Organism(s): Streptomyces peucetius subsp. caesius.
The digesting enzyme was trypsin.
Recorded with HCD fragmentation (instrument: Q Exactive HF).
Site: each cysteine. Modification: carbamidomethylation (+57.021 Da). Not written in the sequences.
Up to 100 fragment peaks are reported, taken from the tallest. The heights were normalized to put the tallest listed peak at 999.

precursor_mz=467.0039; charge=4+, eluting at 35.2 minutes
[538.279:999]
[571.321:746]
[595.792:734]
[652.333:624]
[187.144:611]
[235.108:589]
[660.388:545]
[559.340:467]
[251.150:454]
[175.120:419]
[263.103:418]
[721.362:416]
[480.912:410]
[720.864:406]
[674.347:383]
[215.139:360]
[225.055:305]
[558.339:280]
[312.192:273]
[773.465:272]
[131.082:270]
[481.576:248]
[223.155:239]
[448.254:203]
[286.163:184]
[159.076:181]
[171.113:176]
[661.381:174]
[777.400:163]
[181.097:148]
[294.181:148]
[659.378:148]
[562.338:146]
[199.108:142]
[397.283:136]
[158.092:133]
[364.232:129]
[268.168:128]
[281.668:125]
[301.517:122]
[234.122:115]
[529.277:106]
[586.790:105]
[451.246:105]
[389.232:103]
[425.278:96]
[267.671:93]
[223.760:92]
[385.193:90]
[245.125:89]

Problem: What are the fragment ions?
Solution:
131.082 int. SA-CO
158.092 y1-NH3
159.076 int. SA
171.113 a2
175.120 y1
181.097 b2-H2O
187.144 int. TL-CO
199.108 b2
215.139 int. TL
223.155 int. LH-CO
245.125 y2-NH3
251.150 int. LH
281.668 b5^2
294.181 b3-H2O
312.192 b3
364.232 int. LLH
397.283 a4
425.278 b4
448.254 y4
451.246 y8^2
480.912 y13^3
529.277 y10-H2O^2
538.279 y10^2
562.338 b5
586.790 y11-H2O^2
595.792 y11^2
652.333 y12^2
674.347 y6
720.864 y13^2
721.362 y13^2+i
777.400 y14^2

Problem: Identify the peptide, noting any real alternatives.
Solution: PTLLHLDSSARPESVSR (prob. 99%)

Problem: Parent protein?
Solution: FMN dependent NADH:quinone oxidoreductase (azoR, A0ABY6IFV2), residues 2 to 18.

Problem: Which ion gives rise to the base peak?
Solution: The annotation at m/z 538.279 is y10^2, which stands for the last 10 residues (SSARPESVSR), charge 2+.

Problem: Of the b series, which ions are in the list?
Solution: b2, b3, b4 and b5.